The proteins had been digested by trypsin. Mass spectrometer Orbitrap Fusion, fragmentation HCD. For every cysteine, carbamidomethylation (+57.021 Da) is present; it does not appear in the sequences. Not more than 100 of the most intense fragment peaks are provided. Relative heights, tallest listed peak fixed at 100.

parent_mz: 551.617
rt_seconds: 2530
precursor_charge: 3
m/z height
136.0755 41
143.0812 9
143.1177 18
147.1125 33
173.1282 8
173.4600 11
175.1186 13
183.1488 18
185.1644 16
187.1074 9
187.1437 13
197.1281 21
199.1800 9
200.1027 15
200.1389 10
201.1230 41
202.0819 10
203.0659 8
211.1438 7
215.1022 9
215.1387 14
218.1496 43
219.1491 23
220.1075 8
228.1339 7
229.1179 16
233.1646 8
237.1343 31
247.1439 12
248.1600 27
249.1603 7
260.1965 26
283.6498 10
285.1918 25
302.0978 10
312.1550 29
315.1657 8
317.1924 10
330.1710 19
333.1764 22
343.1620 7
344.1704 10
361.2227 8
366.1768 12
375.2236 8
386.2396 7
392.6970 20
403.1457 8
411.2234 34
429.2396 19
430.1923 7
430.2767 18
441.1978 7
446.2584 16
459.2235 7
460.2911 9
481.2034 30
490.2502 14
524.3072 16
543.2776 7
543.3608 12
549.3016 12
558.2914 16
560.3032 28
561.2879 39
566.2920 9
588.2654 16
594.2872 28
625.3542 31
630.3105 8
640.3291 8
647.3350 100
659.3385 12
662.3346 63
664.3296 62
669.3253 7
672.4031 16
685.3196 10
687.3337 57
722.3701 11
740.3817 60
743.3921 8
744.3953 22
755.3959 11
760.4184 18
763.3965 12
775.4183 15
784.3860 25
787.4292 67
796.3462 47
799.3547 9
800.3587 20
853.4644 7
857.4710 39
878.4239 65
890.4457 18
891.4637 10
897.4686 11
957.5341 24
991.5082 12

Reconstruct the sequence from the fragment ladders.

Precursor at m/z 551.617 and 3+, hence neutral mass 1651.829 Da.

Reading from the C-terminal end, the y series starts at water plus a proton (19.018):
y1 147.1125: +128.0947 = K
y2 260.1965: +113.0840 = L/I
y3 375.2236: +115.0271 = D
y4 490.2502: +115.0266 = D
y5 561.2879: +71.0377 = A
y6 662.3346: +101.0467 = T
y7 775.4183: +113.0837 = L/I
y8 890.4457: +115.0274 = D
Taking the last y ion from MH+ leaves 762.39 = a gap, left open

b series, read from the N-terminus, starting from a proton (1.007):
b 285.1918: +284.1845 = a gap, perhaps K + R
b 386.2396: +101.0478 = T
b 549.3016: +163.0620 = Y
b 664.3296: +115.0280 = D
b 763.3965: +99.0669 = V
b 878.4239: +115.0274 = D
b 991.5082: +113.0843 = L/I

Combined: {284.1845}TYDVDLTADDLK. These steps give only the mass of each gap. Mass does not tell L from I, so L stands for either.

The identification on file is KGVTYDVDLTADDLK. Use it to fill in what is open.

- KGV: calculated 284.185, observed 284.1845
The whole peptide comes to 1651.830 Da, against 1651.829 measured.

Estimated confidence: secure
Marked peaks:
mz,ion
136.0755,immonium Y
147.1125,y1
260.1965,y2
285.1918,b3
302.0978,internal ADD
375.2236,y3
386.2396,b4
403.1457,internal TADD
490.2502,y4
543.2776,y5-H2O
549.3016,b5
561.2879,y5
662.3346,y6
664.3296,b6
763.3965,b7
775.4183,y7
878.4239,b8
890.4457,y8
991.5082,b9